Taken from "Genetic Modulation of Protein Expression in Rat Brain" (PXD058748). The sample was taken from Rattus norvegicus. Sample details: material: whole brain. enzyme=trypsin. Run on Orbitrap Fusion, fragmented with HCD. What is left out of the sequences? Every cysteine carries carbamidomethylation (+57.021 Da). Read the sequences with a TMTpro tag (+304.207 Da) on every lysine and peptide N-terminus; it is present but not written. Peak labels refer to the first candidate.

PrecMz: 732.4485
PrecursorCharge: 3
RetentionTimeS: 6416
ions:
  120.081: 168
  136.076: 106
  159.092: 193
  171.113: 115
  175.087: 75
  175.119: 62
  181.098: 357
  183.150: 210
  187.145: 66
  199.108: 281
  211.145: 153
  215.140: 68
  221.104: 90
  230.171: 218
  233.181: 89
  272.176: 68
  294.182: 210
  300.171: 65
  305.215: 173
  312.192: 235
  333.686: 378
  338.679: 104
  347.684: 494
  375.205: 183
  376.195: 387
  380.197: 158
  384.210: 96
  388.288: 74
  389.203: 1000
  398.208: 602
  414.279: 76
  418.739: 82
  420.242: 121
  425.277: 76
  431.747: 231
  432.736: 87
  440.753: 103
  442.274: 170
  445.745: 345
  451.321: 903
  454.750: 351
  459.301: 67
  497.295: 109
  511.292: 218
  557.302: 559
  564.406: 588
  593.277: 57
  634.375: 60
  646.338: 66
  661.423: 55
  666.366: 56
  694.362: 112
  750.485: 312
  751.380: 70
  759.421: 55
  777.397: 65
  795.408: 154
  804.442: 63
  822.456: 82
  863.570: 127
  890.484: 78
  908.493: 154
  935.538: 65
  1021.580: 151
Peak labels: Imm-W 159.092, internal-PT-CO 171.113, internal-PT-H2O 181.098, internal-IP-CO 183.150, internal-TL-CO 187.145, internal-PT 199.108, internal-IP 211.145, internal-TL 215.140, internal-LW-CO 272.176, internal-IPT-H2O 294.182, internal-LW 300.171, tag ion 305.215, internal-IPT 312.192, b3-H2O 2+ 338.679, b3 2+ 347.684, b4-H2O 2+ 389.203, b4 2+ 398.208, a1 414.279, internal-TLIP 425.277, b1 442.274, b5-H2O 2+ 445.745, y1 451.321, b5 2+ 454.750, b6 2+ 511.292, b2 557.302, y2 564.406, a3 666.366, b3 694.362, y3 750.485, b4-H2O 777.397, b4 795.408, y4 863.570, b5-H2O 890.484, b5 908.493, b6 1021.580
Proposed peptides:
1. HDHTLIPTILWLK (confidence 99%)
Modifications: only the fixed ones; Share of listed intensity explained: 72%; Neutral mass: 2194.324 Da; Order not fixed by the main ion series: P7-I9